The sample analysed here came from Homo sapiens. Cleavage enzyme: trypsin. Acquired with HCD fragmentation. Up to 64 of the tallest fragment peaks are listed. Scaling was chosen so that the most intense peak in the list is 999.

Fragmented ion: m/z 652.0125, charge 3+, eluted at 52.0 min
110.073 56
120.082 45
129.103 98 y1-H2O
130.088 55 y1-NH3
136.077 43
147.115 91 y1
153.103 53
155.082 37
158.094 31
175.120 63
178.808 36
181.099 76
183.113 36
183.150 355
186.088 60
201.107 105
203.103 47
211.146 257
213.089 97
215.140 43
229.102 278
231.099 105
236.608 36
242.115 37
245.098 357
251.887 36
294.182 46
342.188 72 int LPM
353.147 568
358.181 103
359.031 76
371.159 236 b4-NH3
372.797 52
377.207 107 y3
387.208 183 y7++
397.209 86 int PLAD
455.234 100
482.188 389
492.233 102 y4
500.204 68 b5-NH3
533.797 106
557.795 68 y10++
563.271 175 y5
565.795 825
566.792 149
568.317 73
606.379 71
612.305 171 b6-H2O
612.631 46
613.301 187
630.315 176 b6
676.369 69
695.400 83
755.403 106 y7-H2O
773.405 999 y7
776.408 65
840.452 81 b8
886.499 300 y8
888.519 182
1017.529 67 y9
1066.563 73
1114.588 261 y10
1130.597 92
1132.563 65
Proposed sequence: QSATEIPLPMLPLADTEK (confidence 99%)
Modifications: none; Monoisotopic mass: 1953.0129 Da; Protein: Septin-1 (SEPTIN1, Q8WYJ6); Residues: 319-336; Taxon: Homo sapiens; Neutral mass: 1953.016 Da; Order taken from the database: Q1-I6, P7-L8, P12-L13, T16-E17